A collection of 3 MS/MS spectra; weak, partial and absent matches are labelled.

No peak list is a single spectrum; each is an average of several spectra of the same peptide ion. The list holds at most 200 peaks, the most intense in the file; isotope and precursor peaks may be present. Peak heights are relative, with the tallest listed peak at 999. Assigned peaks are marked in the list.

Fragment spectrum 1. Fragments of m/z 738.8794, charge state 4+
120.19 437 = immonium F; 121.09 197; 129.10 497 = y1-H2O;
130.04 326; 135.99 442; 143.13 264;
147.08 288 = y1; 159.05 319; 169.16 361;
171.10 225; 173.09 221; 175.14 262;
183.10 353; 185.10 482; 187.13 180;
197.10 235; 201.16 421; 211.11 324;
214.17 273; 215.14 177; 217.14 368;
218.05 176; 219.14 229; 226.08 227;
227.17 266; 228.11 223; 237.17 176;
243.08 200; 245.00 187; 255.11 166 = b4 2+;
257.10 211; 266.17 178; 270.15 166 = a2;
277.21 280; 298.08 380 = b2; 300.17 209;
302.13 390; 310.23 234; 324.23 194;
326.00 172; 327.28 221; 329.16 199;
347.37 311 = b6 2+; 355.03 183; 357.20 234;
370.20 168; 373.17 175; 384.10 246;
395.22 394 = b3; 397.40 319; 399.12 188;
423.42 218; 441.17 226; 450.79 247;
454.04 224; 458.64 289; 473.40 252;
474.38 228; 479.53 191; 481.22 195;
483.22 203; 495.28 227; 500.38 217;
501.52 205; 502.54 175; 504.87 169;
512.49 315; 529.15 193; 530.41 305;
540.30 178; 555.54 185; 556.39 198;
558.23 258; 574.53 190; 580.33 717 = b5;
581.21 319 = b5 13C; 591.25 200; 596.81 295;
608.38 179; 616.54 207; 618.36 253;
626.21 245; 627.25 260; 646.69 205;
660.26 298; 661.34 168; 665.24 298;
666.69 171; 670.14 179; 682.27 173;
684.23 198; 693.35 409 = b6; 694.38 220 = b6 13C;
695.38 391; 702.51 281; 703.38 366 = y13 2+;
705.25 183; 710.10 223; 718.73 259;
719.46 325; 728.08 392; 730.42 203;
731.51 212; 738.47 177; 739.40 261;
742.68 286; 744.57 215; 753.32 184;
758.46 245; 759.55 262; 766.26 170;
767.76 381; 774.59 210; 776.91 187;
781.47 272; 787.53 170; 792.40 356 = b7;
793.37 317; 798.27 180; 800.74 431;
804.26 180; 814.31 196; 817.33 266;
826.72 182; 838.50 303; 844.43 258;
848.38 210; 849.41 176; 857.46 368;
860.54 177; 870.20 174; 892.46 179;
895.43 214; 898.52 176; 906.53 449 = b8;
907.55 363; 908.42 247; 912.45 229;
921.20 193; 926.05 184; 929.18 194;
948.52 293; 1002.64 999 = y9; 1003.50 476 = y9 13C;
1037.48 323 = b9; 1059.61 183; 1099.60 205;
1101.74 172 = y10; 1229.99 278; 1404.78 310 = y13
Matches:
  HC(cam)PNALVNMISN(deam)PVN(deam)STVPIAAEVFKK - weak
  HC(cam)PNALVN(deam)MISN(deam)PVNSTVPIAAEVFKK - very weak
  HC(cam)PNALVN(deam)MISNPVN(deam)STVPIAAEVFKK - very weak
  HC(cam)PN(deam)ALVN(deam)MISNPVNSTVPIAAEVFKK - very weak
Localization is not certain.

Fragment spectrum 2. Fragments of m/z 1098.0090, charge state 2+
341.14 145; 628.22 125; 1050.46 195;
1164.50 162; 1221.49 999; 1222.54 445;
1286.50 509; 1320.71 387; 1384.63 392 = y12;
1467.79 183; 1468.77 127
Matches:
  GLSMSSTFVGNSTSIQEM(ox)FR - weak
  GLSM(ox)SSTFVGNSTSIQEMFR - very weak
Localization is not certain.

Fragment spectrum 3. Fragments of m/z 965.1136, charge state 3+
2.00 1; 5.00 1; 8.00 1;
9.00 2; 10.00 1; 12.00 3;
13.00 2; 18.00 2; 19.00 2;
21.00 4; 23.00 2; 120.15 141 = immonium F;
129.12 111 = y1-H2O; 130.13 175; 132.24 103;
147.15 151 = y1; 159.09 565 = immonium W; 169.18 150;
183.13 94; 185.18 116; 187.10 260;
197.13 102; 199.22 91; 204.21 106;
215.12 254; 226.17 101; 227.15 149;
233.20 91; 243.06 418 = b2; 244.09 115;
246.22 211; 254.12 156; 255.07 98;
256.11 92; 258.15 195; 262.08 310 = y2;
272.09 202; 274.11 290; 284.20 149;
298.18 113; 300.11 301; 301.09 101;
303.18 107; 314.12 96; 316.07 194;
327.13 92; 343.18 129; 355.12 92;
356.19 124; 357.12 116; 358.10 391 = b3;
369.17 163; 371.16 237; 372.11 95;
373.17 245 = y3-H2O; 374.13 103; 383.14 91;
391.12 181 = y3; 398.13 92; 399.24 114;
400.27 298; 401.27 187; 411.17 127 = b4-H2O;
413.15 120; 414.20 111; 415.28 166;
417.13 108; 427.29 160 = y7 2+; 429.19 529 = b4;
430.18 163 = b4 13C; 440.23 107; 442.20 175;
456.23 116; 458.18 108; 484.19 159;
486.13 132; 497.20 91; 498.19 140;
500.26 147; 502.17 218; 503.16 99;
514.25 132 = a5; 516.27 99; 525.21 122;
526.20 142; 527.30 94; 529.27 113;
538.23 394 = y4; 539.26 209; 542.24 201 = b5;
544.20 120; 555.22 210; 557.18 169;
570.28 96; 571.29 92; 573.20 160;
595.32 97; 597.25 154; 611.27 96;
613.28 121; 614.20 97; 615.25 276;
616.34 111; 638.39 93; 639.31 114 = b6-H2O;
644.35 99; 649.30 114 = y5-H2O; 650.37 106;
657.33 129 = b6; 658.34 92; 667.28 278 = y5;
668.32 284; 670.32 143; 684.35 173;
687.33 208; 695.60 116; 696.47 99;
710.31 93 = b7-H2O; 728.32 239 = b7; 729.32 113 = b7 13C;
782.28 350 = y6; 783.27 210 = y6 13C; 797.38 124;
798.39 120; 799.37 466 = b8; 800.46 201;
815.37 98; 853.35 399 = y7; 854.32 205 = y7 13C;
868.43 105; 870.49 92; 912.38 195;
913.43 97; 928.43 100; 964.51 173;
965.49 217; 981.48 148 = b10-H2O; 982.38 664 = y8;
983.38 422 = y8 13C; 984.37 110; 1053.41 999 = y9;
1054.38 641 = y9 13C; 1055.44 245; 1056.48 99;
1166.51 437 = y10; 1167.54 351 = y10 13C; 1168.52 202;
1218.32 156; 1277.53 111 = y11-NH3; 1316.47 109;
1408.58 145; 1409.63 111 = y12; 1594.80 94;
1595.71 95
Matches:
  IEDAIDAAISWLDAN(deam)QLAEADEFEDK - moderate
  IEDAIDAAISWLDANQ(deam)LAEADEFEDK - very weak
Localization is not certain.

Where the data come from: organism=Zea mays. Spectra were acquired by HCD fragmentation. Low-resolution MS/MS; allow 0.5 m/z on fragment masses.